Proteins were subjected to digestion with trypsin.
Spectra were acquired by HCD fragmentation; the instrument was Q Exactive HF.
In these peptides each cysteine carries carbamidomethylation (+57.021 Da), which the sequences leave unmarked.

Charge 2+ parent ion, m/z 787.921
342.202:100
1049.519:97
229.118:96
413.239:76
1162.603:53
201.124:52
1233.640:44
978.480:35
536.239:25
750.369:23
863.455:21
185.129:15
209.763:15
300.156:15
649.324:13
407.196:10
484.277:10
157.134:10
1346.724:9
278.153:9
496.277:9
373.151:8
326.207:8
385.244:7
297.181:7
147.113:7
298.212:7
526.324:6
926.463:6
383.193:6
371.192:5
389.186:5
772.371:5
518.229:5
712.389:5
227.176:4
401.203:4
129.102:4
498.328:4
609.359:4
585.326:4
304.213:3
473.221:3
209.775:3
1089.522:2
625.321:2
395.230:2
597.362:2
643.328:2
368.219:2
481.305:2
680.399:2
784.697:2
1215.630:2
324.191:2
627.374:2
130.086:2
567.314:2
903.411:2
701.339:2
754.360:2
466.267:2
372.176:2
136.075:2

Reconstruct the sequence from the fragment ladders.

With m/z 787.921 and charge 2+, the precursor has a neutral mass of 1573.827 Da.

Take water plus a proton (19.018) as the start and read the y series from the C-terminus:
y1 147.113: +128.095 = K
y2 278.153: +131.040 = M
y3 407.196: +129.043 = E
y4 536.239: +129.043 = E
y5 649.324: +113.085 = L/I
y6 750.369: +101.045 = T
y7 863.455: +113.086 = L/I
y8 978.480: +115.025 = D
y9 1049.519: +71.039 = A
y10 1162.603: +113.084 = L/I
y11 1233.640: +71.037 = A
y12 1346.724: +113.084 = L/I
What is left from the last y ion to MH+: 228.11 = a gap that may be D + L/I, or E + V, or M + P (this step gives no order)

Start at 1.007 (a proton) and follow the b series from the N-terminus:
b2 229.118: +228.111 = a gap that may be D + L/I, or E + V, or M + P (this step gives no order)
b3 342.202: +113.084 = L/I
b4 413.239: +71.037 = A
b5 526.324: +113.085 = L/I
b6 597.362: +71.038 = A
b7 712.389: +115.027 = D

What the steps support is <228.111>LALADLTLEEMK; they leave the rest open. Leu and Ile weigh the same, so both are written L.

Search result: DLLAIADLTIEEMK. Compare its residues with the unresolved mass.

- DL: calculated 228.111, observed 228.111
The whole peptide comes to 1573.827 Da, against 1573.827 measured.

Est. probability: 99%
Interpreted peaks: 342.20 (b3); 1049.52 (y9); 229.12 (b2); 413.24 (b4); 1162.60 (y10); 201.12 (a2); 1233.64 (y11); 978.48 (y8); 536.24 (y4); 750.37 (y6); 863.46 (y7); 185.13 (int(LA)); 300.16 (int(IAD)); 649.32 (y5); 407.20 (y3); 157.13 (int(LA-CO)); 1346.72 (y12); 278.15 (y2); 385.24 (a4); 147.11 (y1); 298.21 (int(LLA)); 526.32 (b5); 371.19 (int(AIAD)); 389.19 (y3-H2O); 518.23 (y4-H2O); 712.39 (b7); 227.18 (int(LL)); 401.20 (int(ADLT)); 129.10 (y1-H2O); 498.33 (a5); 473.22 (int(TIEE)); 395.23 (b4-H2O); 597.36 (b6); 1215.63 (y11-H2O); 324.19 (b3-H2O); 130.09 (y1-NH3); 372.18 (int(IEE))